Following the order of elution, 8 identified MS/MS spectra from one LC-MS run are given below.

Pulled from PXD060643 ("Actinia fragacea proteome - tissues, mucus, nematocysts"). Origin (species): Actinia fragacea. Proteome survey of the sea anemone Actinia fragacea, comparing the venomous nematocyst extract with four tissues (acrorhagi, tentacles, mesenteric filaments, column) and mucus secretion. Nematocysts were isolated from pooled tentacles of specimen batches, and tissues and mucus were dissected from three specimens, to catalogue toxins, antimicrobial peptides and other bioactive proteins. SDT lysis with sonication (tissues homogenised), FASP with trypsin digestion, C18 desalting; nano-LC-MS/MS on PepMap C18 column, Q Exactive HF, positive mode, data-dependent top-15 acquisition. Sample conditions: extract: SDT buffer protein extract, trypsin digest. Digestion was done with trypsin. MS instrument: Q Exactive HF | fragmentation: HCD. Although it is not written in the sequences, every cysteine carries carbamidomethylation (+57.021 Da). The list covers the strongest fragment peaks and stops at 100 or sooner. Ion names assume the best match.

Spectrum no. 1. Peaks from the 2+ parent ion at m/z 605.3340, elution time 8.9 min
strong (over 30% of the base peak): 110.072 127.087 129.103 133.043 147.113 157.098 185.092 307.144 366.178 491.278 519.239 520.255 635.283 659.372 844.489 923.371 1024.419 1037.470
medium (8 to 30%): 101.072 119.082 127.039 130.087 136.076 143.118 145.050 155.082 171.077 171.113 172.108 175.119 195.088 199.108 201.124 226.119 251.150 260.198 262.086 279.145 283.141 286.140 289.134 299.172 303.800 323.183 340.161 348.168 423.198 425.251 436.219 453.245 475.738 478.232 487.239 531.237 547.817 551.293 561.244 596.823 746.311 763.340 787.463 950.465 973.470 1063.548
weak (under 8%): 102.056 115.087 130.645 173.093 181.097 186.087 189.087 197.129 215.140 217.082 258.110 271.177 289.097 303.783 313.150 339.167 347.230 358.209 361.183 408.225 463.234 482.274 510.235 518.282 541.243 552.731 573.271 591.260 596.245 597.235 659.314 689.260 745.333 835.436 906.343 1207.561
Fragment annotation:
* 147.113 = y1 +K
* 260.198 = y2 +L
* 347.230 = y3 +S
* 659.372 = y7
* 787.463 = y8 +K
* 844.489 = y9 +G
* 491.278 = y10++ +H
* 547.817 = y11++ +I
* 366.178 = b3 +DIH
* 423.198 = b4 +G
* 551.293 = b5 +K
* 950.465 = b10
* 475.738 = b10++
* 1063.548 = b11 +L
* 129.103 = y1-H2O
* 130.087 = y1-NH3
* 482.274 = y10-H2O++
* 348.168 = b3-H2O
* 201.124 = a2
* 596.823 = precursor-NH3++
* 313.150 = internal PGSA
* 323.183 = internal HGK
* 110.072 = imm(H)
Peptide: DIHGKPGSASLK (99%)
Theoretical neutral mass: 1208.6513 Da

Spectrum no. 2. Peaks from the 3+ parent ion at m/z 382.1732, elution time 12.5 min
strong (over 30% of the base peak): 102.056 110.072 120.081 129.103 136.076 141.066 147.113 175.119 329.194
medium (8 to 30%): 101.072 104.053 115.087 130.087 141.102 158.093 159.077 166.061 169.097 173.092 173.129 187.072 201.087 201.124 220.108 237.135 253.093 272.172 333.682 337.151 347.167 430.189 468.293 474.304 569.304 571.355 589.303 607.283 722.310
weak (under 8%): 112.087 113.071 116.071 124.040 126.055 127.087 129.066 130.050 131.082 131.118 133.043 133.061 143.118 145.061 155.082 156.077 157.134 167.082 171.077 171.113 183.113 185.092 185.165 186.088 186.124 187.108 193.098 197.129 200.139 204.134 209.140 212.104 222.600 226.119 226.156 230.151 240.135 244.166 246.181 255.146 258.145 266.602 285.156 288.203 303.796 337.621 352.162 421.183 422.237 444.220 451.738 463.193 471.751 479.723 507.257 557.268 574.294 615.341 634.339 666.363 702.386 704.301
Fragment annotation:
* 175.119 = y1 +R
* 272.172 = y2 +P
* 329.194 = y3 +G
* 444.220 = y4 +D
* 607.283 = y5 +Y
* 722.310 = y6 +D
* 430.189 = y7++ +H
* 479.723 = y8++ +V
* 187.072 = b2 +GE
* 212.104 = b4++ +VH
* 158.093 = y1-NH3
* 255.146 = y2-NH3
* 704.301 = y6-H2O
* 421.183 = y7-H2O++
* 159.077 = a2
* 258.145 = a3
* 352.162 = internal VHD
* 102.056 = imm(E)
* 110.072 = imm(H)
* 112.087 = imm(R-NH3)
* 136.076 = imm(Y)
Peptide: GEVHDYDGPR (99%)
Theoretical neutral mass: 1143.4945 Da

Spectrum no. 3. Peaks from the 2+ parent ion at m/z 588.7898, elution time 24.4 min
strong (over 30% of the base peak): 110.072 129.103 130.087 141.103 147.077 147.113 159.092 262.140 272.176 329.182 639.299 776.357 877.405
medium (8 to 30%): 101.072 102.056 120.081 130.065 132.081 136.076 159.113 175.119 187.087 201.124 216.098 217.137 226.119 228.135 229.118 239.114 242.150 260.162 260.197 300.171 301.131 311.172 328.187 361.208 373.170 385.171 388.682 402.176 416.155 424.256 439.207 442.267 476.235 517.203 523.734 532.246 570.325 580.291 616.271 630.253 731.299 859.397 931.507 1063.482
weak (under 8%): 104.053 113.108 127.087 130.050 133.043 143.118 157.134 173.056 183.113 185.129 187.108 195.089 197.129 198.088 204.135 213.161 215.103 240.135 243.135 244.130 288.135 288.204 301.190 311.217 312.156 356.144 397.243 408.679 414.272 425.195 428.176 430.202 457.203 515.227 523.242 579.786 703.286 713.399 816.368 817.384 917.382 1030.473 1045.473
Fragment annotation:
* 147.113 = y1 +K
* 262.140 = y2 +D
* 361.208 = y3 +V
* 476.235 = y4 +D
* 639.299 = y5 +Y
* 776.357 = y6 +H
* 388.682 = y6++
* 877.405 = y7 +T
* 439.207 = y7++
* 1063.482 = y8 +W
* 532.246 = y8++
* 300.171 = b2 +IW
* 816.368 = b6
* 1030.473 = b8 +VD
* 129.103 = y1-H2O
* 130.087 = y1-NH3
* 244.130 = y2-H2O
* 859.397 = y7-H2O
* 430.202 = y7-H2O++
* 1045.473 = y8-H2O
* 523.242 = y8-H2O++
* 523.734 = y8-NH3++
* 272.176 = a2
* 579.786 = precursor-H2O++
* 187.108 = internal DV-CO
* 215.103 = internal DV
* 239.114 = internal TH
* 288.135 = internal WT
* 301.131 = internal HY
* 402.176 = internal THY
* 416.155 = internal HYD
* 425.195 = internal WTH
* 515.227 = internal HYDV
* 517.203 = internal THYD
* 110.072 = imm(H)
* 136.076 = imm(Y)
* 159.092 = imm(W)
Peptide: IWTHYDVDK (99%)
Theoretical neutral mass: 1175.5611 Da

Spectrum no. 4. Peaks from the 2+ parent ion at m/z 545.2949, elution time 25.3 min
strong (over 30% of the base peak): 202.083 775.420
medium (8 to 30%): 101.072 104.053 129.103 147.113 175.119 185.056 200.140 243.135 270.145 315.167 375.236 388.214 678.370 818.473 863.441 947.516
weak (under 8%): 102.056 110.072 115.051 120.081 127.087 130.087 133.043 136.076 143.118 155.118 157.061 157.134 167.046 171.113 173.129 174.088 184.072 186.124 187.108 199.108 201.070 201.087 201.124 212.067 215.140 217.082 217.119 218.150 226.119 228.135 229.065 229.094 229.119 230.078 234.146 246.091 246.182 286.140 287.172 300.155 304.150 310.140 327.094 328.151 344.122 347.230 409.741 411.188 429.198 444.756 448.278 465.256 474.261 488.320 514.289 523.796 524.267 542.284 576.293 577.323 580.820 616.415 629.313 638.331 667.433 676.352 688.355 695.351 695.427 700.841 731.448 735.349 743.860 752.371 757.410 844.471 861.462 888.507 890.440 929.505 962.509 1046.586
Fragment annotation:
* 147.113 = y1 +K
* 234.146 = y2 +S
* 347.230 = y3 +L
* 448.278 = y4 +T
* 577.323 = y5 +E
* 678.370 = y6 +T
* 775.420 = y7 +P
* 388.214 = y7++
* 888.507 = y8 +L
* 444.756 = y8++
* 202.083 = b2 +SN
* 315.167 = b3 +L
* 129.103 = y1-H2O
* 130.087 = y1-NH3
* 217.119 = y2-NH3
* 757.410 = y7-H2O
* 184.072 = b2-H2O
* 185.056 = b2-NH3
* 174.088 = a2
* 287.172 = a3
* 310.140 = internal PTE-H2O
* 328.151 = internal PTE
* 429.198 = internal PTET
* 542.284 = internal PTETL
* 629.313 = internal PTETLS
* 102.056 = imm(E)
Peptide: SNLPTETLSK (99%)
Theoretical neutral mass: 1088.5714 Da

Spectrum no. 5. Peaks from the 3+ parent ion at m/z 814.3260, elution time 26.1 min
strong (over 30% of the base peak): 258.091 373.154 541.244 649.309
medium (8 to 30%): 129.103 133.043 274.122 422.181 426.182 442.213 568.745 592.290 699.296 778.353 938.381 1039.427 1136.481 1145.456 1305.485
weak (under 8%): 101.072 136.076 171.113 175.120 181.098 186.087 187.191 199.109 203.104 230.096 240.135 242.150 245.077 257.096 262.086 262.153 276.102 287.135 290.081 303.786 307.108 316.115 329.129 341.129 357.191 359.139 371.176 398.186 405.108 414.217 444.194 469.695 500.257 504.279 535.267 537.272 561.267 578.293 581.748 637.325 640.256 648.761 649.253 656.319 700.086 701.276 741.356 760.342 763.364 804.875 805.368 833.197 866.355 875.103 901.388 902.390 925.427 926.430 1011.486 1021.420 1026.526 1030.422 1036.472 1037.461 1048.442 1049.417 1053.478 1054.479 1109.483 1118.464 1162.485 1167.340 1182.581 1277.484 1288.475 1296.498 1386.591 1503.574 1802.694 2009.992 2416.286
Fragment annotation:
* 175.120 = y1 +R
* 262.153 = y2 +S
* 422.181 = y3 +C
* 535.267 = y4 +I
* 592.290 = y5 +G
* 649.309 = y6 +G
* 778.353 = y7 +E
* 938.381 = y8 +C
* 469.695 = y8++
* 1039.427 = y9 +T
* 1136.481 = y10 +P
* 568.745 = y10++
* 1296.498 = y11 +C
* 648.761 = y11++
* 578.293 = b5
* 741.356 = b6 +Y
* 901.388 = b7 +C
* 1030.422 = b8 +E
* 1145.456 = b9 +D
* 1305.485 = b10 +C
* 1503.574 = b12 +PT
* 760.342 = y7-H2O
* 1021.420 = y9-H2O
* 1118.464 = y10-H2O
* 561.267 = b5-NH3
* 1288.475 = b10-NH3
* 1277.484 = a10
* 287.135 = internal TGQ
* 341.129 = internal CPT-H2O
* 359.139 = internal CPT
* 405.108 = internal CED
* 101.072 = imm(Q)
* 133.043 = imm(C(cam))
* 136.076 = imm(Y)
* 902.390 = b7 M+1
Peptide: KYTGQYCEDCPTCEGGICSR (99%)
Theoretical neutral mass: 2439.9552 Da

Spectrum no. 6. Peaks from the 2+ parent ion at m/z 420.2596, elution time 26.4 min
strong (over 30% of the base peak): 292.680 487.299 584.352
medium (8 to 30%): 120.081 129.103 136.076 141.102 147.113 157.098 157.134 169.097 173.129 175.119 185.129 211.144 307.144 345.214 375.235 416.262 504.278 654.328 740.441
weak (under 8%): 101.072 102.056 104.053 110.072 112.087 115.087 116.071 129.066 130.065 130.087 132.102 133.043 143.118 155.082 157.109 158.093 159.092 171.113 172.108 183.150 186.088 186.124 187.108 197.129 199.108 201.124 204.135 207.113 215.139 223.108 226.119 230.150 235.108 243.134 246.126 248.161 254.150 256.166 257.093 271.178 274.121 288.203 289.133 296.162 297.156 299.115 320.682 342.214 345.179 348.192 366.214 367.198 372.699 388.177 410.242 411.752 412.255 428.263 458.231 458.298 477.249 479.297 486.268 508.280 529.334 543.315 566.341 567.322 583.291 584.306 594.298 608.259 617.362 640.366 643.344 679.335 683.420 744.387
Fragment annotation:
* 175.119 = y1 +R
* 288.203 = y2 +L
* 416.262 = y4 +GA
* 487.299 = y5 +A
* 584.352 = y6 +P
* 292.680 = y6++
* 683.420 = y7 +V
* 342.214 = y7++
* 740.441 = y8 +G
* 157.098 = b2 +VG
* 256.166 = b3 +V
* 157.109 = y1-H2O
* 158.093 = y1-NH3
* 271.178 = y2-NH3
* 567.322 = y6-NH3
* 129.103 = a2
* 101.072 = internal AG-CO
* 129.066 = internal AG
* 141.102 = internal PA-CO
* 157.134 = internal AL-CO
* 169.097 = internal PA
* 185.129 = internal AL
* 197.129 = internal VP
* 226.119 = internal PAG
* 254.150 = internal GVP
* 297.156 = internal PAGA
* 410.242 = internal PAGAL
* 112.087 = imm(R-NH3)
Peptide: VGVPAGALR (99%)
Theoretical neutral mass: 838.5025 Da

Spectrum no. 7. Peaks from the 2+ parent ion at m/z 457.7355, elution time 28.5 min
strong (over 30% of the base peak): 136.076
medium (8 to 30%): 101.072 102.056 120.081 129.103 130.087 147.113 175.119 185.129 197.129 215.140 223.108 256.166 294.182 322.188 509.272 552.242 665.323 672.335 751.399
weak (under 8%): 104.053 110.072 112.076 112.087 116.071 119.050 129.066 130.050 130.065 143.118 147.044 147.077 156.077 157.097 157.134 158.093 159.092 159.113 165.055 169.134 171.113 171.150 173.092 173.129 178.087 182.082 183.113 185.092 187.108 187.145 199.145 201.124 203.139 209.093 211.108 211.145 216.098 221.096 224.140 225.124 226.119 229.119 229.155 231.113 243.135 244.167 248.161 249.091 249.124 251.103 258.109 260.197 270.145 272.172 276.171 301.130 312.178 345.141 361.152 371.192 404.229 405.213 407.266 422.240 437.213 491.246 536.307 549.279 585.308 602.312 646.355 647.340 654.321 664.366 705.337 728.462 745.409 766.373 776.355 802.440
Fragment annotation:
* 147.113 = y1 +K
* 294.182 = y2 +F
* 407.266 = y3 +L
* 536.307 = y4 +E
* 664.366 = y5 +Q
* 751.399 = y6 +S
* 251.103 = b2 +YS
* 129.103 = y1-H2O
* 130.087 = y1-NH3
* 276.171 = y2-H2O
* 646.355 = y5-H2O
* 647.340 = y5-NH3
* 361.152 = b3-H2O
* 223.108 = a2
* 345.141 = internal SQE
* 371.192 = internal QEL
* 101.072 = imm(Q)
* 102.056 = imm(E)
* 120.081 = imm(F)
* 136.076 = imm(Y)
Peptide: YSQELFK (99%)
Theoretical neutral mass: 913.4545 Da

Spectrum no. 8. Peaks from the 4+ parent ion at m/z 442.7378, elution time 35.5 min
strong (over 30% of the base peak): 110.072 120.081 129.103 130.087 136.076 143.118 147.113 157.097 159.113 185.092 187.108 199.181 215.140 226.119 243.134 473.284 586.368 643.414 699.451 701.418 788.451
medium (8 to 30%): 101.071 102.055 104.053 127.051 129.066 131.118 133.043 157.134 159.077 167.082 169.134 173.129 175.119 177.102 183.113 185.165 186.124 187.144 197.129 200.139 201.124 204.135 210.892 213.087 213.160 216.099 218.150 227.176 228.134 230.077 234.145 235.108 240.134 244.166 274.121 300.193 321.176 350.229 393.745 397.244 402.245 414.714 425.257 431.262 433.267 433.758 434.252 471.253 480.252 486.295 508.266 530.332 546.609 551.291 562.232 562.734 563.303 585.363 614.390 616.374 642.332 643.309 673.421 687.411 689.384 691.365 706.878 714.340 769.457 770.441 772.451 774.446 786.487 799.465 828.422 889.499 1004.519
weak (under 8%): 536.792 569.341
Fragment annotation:
* 147.113 = y1 +K
* 234.145 = y2 +S
* 321.176 = y3 +S
* 563.303 = y5 +LE
* 691.365 = y6 +Q
* 828.422 = y7 +H
* 414.714 = y7++
* 471.253 = y8++ +I
* 642.332 = y11++ +DNI
* 228.134 = b2 +LN
* 714.340 = b6
* 129.103 = y1-H2O
* 130.087 = y1-NH3
* 200.139 = a2
* 101.071 = imm(Q)
* 102.055 = imm(E)
* 110.072 = imm(H)
Peptide: LNEKDNIIHQLESSK (90%)
Theoretical neutral mass: 1766.9163 Da